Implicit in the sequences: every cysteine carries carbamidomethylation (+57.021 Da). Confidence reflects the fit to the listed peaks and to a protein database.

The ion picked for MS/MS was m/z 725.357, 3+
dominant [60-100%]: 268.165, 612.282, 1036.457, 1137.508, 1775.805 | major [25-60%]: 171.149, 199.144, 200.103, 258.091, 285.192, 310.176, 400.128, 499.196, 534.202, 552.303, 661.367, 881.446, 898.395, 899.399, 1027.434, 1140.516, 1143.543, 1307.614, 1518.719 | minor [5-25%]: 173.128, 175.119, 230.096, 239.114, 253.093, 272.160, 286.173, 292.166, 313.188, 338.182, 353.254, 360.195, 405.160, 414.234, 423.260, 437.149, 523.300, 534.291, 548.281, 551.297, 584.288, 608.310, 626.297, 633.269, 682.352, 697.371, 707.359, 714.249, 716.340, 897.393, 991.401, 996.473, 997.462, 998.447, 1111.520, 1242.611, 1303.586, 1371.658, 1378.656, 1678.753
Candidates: {"VVSIPCFEVFDAQSKEYR": "near certain"}
Chemical formula: C98H148N24O30S; Theoretical neutral mass: 2173.0514 Da; Explained intensity: 34%; Backbone bonds with an ion: 13 of 17; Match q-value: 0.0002; Source protein: Transketolase (BJF96_g2608, A0A2J8FS45); Taxon: Verticillium dahliae; Neutral mass: 2173.049 Da; Residues the ladder does not order: A12-Q13, S14-E16
Identified fragments:
mz,ion
175.12,y1+
338.18,y2+
682.35,y5+
881.45,y7+
996.47,y8+
1143.54,y9+
1242.61,y10+
1371.66,y11+
1518.72,y12+
1678.75,y13+
1775.81,y14+
199.14,b2+
286.17,b3+
268.17,b3-H2O+
171.15,a2+
405.16,internal-PCF
437.15,internal-CFE
534.20,internal-PCFE
633.27,internal-PCFEV

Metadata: The sample was taken from Verticillium dahliae JR2. Mycelium grown 5 days in potato dextrose medium; protein extraction, GFP-Trap agarose pull-down, chloroform-methanol extraction, trypsin digest with RapiGest, StageTip cleanup; nanoLC-MS/MS on Q Exactive HF (HCD), MaxQuant/Perseus label-free analysis. Enzymatic digestion was performed using trypsin. Instrument: Q Exactive HF. Fragment peaks have been charge-reduced to 1+ wherever their charge could be determined.